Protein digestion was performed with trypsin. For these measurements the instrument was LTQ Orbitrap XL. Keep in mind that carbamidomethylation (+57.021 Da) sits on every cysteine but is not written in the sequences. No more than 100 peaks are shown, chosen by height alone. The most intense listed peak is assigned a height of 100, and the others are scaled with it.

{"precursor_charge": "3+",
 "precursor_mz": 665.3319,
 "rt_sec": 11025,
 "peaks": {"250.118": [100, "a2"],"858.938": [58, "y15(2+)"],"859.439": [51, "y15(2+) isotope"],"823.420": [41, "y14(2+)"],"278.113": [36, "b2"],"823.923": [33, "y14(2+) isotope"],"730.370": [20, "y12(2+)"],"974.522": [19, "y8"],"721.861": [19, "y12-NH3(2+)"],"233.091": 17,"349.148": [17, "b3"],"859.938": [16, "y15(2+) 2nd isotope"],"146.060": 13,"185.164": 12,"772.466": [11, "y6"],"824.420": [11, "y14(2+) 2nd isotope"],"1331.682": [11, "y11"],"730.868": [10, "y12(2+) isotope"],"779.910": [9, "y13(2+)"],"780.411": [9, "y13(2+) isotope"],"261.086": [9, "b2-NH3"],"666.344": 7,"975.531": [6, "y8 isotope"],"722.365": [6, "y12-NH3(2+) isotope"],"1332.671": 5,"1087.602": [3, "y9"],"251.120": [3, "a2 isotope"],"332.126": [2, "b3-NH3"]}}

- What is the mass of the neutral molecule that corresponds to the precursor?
  1992.974 Da, i.e. (m/z − 1.00728) × 3.

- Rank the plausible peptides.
  NYASVQDEISDLRDQLK (prob. 0.99)

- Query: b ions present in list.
  b2 and b3.

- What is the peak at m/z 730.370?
  The ion y12(2+) accounts for m/z 730.370: the last 12 residues (QDEISDLRDQLK), charge 2+.

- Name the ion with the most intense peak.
  The peak at m/z 250.118 is the ion a2, which here means the first 2 residues (NY), charge 1+, minus CO.

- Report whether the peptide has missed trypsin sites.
  Missed sites: 1, after R13.